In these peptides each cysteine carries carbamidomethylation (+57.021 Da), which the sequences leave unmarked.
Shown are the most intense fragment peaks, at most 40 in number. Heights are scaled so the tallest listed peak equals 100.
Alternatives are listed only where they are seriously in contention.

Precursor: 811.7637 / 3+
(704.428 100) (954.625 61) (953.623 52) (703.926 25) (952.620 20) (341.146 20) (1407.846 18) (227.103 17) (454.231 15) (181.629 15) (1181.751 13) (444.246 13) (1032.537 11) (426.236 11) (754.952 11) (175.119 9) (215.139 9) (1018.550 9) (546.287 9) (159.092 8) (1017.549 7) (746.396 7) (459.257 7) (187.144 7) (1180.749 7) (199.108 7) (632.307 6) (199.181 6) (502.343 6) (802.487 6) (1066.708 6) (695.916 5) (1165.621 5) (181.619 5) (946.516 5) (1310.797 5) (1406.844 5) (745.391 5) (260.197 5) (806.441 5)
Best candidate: LLSSLLLTMSNNNPELFSPSQK
Conf.: tentative
Peak labels: 199.181 -> a2, 459.257 -> y4, 546.287 -> y5, 806.441 -> y7, 1032.537 -> y9

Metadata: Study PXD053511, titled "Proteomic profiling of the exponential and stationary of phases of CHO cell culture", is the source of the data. The biological material was derived from Cricetulus griseus. Recorded for this sample: strain: CHO-K1GS (non-antibody producing); material: cell pellet; medium: CD FortiCHO with 4 mM L-glutamine; treatment: cycloheximide before harvest; dose: 100 µg/ml for 5 min; time: 96 h (exponential phase). Enzymatic digestion was performed using trypsin. The mass spectrometer used was Orbitrap Eclipse, with HCD as the fragmentation method.